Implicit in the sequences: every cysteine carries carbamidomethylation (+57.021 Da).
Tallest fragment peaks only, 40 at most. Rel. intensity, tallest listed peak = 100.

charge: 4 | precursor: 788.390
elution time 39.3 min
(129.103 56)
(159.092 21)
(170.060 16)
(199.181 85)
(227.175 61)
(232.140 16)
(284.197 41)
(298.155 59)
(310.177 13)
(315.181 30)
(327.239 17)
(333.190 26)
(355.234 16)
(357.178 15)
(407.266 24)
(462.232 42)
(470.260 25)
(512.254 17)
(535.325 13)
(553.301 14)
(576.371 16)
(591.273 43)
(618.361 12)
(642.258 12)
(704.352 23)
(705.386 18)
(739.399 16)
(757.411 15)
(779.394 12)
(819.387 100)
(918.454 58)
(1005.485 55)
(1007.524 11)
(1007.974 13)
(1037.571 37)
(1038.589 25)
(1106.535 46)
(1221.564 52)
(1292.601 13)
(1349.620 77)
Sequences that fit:
  [Acetyl]-KTGTAEMSSILEERILGADTSVDLEETGR (0.90)
Molecular formula: C130H220N36O52S
Calculated mass: 3149.5398 Da
Intensity explained: 64%
Backbone bonds with an ion: 12 of 28
Measured neutral mass: 3149.531 Da
Order not shown by the fragments: K1-L16, G28-R29
Fragment assignments: 819.387 = y7, 199.181 = int. IL-CO, 1349.620 = y13, 227.175 = int. IL, 918.454 = y8, 1005.485 = y9, 1221.564 = y11, 1106.535 = y10, 591.273 = y5, 462.232 = y4, 284.197 = int. ILG, 315.181 = y3-H2O, 333.190 = y3, 704.352 = y6, 355.234 = int. ILGA, 232.140 = y2, 357.178 = int. LGAD, 1292.601 = y12

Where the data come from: Species: Homo sapiens. Fragmentation was done with HCD.